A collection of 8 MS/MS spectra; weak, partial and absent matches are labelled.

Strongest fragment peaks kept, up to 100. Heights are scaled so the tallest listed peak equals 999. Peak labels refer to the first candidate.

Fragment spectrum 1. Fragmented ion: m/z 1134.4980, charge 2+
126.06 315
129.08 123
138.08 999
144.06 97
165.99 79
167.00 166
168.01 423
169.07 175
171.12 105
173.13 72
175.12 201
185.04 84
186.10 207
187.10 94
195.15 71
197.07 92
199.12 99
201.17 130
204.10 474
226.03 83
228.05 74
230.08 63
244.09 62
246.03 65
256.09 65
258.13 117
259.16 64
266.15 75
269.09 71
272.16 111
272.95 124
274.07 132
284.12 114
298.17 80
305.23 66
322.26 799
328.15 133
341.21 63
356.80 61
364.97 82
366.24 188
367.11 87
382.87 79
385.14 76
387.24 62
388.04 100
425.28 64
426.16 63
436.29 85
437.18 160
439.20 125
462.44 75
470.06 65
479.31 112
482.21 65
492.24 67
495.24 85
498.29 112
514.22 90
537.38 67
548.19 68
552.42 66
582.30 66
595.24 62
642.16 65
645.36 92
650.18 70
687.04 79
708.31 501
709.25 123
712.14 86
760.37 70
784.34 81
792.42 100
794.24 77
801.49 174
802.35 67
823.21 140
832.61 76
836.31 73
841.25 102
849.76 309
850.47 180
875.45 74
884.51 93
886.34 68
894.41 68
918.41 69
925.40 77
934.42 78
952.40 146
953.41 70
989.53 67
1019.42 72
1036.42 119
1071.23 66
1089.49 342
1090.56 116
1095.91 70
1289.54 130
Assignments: 175.12 -> y1, 322.26 -> y2, 437.18 -> y3, 708.31 -> y6, 823.21 -> y7, 952.40 -> y8, 1089.49 -> y9, 1289.54 -> y11, 645.36 -> y11(2+), 801.49 -> y14(2+), 201.17 -> b2, 305.23 -> y2-NH3, 934.42 -> y8-H2O, 884.51 -> y16-H3PO4(2+), 284.12 -> b3-H2O, 385.14 -> b4-H2O, 482.21 -> b5-H2O, 760.37 -> b15-H3PO4(2+), 173.13 -> a2, 274.07 -> a3, 709.25 -> y6 13C, 953.41 -> y8 13C, 1090.56 -> y9 13C
Candidate peptides:
1. LSTTPS(ph)PTNSLHEDGVDDFR: 55%
2. LSTT(ph)PSPTNSLHEDGVDDFR: 25%
3. LST(ph)TPSPTNSLHEDGVDDFR: 15%
Same sequence; the site is what is uncertain.

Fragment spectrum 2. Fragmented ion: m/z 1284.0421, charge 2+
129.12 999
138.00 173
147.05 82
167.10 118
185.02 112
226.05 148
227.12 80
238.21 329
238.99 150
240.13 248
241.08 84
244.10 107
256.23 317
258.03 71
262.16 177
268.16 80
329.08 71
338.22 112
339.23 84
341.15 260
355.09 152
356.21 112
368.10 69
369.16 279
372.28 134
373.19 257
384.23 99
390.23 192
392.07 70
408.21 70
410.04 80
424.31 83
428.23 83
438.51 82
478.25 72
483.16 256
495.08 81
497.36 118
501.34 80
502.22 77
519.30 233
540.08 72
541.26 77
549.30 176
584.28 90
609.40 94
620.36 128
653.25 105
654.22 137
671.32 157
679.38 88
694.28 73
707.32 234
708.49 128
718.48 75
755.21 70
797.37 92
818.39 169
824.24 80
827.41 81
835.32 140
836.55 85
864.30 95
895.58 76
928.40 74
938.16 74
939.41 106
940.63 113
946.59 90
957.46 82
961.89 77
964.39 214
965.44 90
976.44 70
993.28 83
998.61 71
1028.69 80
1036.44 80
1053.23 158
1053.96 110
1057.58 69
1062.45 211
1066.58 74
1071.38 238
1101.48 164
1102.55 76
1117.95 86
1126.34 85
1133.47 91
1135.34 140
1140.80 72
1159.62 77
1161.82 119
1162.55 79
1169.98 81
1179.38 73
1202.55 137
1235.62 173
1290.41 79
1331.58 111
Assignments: 147.05 -> y1, 262.16 -> y2, 390.23 -> y3, 519.30 -> y4, 620.36 -> y5, 707.32 -> y6, 835.32 -> y7, 964.39 -> y8, 1101.48 -> y9, 1202.55 -> y10, 1331.58 -> y11, 329.08 -> b3, 129.12 -> y1-H2O, 244.10 -> y2-H2O, 373.19 -> y3-NH3, 408.21 -> b4-H2O, 679.38 -> b7-H3PO4, 708.49 -> y6 13C, 965.44 -> y8 13C, 1102.55 -> y9 13C
Candidate peptides:
1. AEKPS(ph)ALNSEEETHEQSTEQDK: 50%
2. AEKPSALNS(ph)EEETHEQSTEQDK: 45%
Same sequence; the site is what is uncertain.

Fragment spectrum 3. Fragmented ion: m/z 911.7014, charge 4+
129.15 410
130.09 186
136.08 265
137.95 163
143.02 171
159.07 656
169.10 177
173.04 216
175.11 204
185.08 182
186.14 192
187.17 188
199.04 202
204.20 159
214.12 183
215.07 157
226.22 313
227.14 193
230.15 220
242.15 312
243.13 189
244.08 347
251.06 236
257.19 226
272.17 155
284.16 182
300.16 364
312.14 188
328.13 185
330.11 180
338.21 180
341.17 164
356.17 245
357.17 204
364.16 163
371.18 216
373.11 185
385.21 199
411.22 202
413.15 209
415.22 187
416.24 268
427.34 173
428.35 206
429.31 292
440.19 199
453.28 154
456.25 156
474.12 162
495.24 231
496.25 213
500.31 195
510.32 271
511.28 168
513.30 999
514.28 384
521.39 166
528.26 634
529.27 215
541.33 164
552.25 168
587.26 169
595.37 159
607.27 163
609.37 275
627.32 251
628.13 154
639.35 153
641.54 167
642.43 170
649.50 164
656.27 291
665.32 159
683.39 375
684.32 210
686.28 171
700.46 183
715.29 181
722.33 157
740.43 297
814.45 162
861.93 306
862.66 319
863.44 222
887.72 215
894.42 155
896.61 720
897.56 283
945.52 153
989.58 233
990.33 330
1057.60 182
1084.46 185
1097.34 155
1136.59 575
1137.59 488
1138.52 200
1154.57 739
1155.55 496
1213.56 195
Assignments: 175.11 -> y1, 416.24 -> y4, 513.30 -> y5, 257.19 -> y5(2+), 683.39 -> y7, 1057.60 -> y11, 1154.57 -> y12, 945.52 -> y18(2+), 173.04 -> b2, 230.15 -> b3, 429.31 -> b5, 528.26 -> b6, 627.32 -> b7, 740.43 -> b8, 1213.56 -> b12, 495.24 -> y5-H2O, 1136.59 -> y12-H2O, 411.22 -> b5-H2O, 510.32 -> b6-H2O, 500.31 -> a6, 609.37 -> b7-H2O or y6-NH3, 896.61 -> y24(3+) or y18-H3PO4(2+), 159.07 -> imm W, 514.28 -> y5 13C, 529.27 -> b6 13C, 684.32 -> y7 13C, 1137.59 -> y12-H2O 13C, 1155.55 -> y12 13C
Candidate peptides:
1. TAGAQVVLTDQELQLWPS(ph)DLDKPSASEGLPPGSR at M+1: 95%
Intensity explained: 41%

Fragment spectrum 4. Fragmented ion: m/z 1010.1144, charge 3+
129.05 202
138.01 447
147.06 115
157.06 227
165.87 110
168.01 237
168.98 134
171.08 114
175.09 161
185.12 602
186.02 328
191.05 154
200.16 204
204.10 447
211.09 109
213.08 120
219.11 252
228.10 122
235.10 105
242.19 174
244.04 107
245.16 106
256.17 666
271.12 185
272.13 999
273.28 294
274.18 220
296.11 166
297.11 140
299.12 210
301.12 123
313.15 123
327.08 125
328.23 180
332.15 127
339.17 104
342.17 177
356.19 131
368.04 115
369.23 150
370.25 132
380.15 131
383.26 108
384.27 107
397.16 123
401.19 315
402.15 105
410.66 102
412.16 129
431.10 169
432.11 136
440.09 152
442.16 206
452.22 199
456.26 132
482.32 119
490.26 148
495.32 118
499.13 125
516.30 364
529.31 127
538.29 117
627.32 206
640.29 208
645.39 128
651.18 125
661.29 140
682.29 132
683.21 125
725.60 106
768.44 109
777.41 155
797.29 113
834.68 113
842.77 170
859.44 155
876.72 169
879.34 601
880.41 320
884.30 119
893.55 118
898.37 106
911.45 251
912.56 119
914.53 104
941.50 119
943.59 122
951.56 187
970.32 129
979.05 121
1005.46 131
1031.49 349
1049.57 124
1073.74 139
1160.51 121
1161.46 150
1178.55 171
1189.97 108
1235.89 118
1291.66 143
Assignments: 175.09 -> y1, 272.13 -> y2, 401.19 -> y3, 516.30 -> y4, 645.39 -> y5, 879.34 -> y7, 185.12 -> b2, 256.17 -> b3, 327.08 -> b4, 640.29 -> b7, 941.50 -> b20(2+), 1178.55 -> y10-H3PO4, 1291.66 -> y11-H3PO4, 228.10 -> a3, 157.06 -> y1-H2O or a2, 402.15 -> y3 13C, 880.41 -> y7 13C
Candidate peptides:
1. LAAAQGQTSQGPTQDGGALETS(ph)PHEDEPR: 85%
2. LAAAQGQTSQGPTQDGGALET(ph)SPHEDEPR: 15%
Same sequence; the site is what is uncertain.
Intensity explained: 29%

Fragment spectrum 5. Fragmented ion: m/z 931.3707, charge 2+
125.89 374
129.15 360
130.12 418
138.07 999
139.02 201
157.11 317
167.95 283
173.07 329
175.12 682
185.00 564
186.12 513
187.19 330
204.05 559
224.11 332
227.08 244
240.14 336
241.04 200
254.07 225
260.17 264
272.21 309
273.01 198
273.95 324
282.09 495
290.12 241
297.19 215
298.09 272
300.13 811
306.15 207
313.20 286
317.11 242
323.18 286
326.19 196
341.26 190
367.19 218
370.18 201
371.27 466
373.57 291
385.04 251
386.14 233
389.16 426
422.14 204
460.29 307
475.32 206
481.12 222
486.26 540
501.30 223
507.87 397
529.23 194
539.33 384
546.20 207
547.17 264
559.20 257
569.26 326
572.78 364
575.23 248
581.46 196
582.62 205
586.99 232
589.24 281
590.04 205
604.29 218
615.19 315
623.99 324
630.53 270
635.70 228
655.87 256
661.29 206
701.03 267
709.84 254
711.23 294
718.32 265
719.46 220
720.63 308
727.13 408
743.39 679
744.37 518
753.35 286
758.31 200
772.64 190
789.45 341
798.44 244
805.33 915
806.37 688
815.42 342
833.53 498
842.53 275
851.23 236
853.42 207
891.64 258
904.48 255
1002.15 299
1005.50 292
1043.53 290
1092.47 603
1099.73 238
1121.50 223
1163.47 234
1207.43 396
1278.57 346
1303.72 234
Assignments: 175.12 -> y1, 371.27 -> b4, 486.26 -> b5, 157.11 -> y1-H2O, 460.29 -> y4-H3PO4, 589.24 -> y5-H3PO4, 718.32 -> y6-H3PO4, 805.33 -> y7-H3PO4, 904.48 -> y8-H3PO4, 1005.50 -> y9-H3PO4, 1092.47 -> y10-H3PO4, 1207.43 -> y11-H3PO4, 1278.57 -> y12-H3PO4, 539.33 -> b6-H2O, 842.53 -> b9-H2O, 529.23 -> a6
Candidate peptides:
1. VSPSDADSTVSEESS(ph)ER: 50%
2. VSPSDADSTVSEES(ph)SER: 45%
Same sequence; the site is what is uncertain.

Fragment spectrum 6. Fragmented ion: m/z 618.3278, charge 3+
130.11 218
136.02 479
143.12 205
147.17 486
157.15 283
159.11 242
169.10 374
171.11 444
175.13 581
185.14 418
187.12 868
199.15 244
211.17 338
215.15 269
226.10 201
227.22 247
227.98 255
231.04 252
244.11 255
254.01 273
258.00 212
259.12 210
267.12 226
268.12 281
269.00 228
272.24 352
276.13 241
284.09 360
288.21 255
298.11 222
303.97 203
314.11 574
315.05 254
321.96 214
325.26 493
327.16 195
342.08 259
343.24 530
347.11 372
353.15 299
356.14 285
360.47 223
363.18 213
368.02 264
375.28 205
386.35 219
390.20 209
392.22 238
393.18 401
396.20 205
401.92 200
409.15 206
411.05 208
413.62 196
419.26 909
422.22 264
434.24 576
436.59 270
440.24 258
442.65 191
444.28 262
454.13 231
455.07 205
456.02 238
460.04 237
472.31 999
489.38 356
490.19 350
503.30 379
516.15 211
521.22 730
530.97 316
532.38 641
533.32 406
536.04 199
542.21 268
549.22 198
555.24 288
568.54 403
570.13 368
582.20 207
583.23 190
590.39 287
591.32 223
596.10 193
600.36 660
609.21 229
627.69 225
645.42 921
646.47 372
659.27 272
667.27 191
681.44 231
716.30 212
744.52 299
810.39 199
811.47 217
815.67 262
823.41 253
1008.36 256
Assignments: none made
Candidate peptides: not identified

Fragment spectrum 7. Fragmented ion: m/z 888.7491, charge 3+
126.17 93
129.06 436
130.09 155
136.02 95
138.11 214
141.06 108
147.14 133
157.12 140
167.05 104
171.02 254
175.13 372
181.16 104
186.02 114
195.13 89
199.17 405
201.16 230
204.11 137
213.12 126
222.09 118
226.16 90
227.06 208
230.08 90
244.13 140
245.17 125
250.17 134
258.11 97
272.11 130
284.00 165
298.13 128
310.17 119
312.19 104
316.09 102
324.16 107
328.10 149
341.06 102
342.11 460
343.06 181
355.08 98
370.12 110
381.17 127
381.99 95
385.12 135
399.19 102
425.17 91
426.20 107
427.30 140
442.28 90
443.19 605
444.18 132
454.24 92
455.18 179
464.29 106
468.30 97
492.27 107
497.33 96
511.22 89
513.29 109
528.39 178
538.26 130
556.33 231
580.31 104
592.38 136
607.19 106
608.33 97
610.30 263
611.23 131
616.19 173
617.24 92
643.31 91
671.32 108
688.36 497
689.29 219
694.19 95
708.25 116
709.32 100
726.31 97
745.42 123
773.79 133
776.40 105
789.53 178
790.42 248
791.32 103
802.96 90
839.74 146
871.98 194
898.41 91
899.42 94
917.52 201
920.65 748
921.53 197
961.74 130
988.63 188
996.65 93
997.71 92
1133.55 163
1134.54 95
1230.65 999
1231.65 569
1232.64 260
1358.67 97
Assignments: 175.13 -> y1, 492.27 -> y4, 688.36 -> y6, 789.53 -> y7, 917.52 -> y8, 1133.55 -> y10, 1230.65 -> y11, 1358.67 -> y12, 871.98 -> y16(2+), 920.65 -> y17(2+), 199.17 -> b2, 328.10 -> b3, 443.19 -> b4, 556.33 -> b5, 643.31 -> b6, 988.63 -> b18(2+), 157.12 -> y1-H2O, 181.16 -> b2-H2O, 310.17 -> b3-H2O, 425.17 -> b4-H2O, 538.26 -> b5-H2O, 444.18 -> b4 13C, 689.29 -> y6 13C, 1134.54 -> y10 13C, 1231.65 -> y11 13C
Candidate peptides:
1. TPEDIST(ph)PPEGTKPCLQTPVTSER at M+1: 95%
Intensity explained: 40%

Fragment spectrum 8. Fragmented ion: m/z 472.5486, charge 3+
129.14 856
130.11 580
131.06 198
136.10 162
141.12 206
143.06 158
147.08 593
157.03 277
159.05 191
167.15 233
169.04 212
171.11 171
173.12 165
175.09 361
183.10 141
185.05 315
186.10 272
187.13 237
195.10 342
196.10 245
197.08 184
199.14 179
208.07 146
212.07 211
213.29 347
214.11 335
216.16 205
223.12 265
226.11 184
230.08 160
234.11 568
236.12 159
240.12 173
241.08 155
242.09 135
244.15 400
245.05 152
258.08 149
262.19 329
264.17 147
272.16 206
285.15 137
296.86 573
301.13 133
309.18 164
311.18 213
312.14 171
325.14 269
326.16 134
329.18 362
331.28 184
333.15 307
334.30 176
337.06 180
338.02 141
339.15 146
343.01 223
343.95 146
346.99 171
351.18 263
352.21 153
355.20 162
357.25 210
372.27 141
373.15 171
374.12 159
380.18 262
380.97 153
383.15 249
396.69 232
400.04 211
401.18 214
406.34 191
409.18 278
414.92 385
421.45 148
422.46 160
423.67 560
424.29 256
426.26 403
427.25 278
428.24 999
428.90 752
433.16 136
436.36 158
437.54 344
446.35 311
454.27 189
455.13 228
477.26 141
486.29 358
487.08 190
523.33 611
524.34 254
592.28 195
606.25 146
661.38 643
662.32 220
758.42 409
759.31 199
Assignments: 175.09 -> y1, 329.18 -> y3, 426.26 -> y4, 523.33 -> y5, 486.29 -> y9(2+), 592.28 -> y6-H3PO4, 437.54 -> y8(2+) or y9-H3PO4(2+), 524.34 -> y5 13C
Candidate peptides:
1. GSSAAAPPSS(ph)PPPGR: 75%
2. GSSAAAPPS(ph)SPPPGR: 25%
Same sequence; the site is what is uncertain.

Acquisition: Taxonomy: Mus musculus. The experiment used Orbitrap Fusion Lumos as its mass spectrometer. Fragment m/z values are accurate only to about 0.5.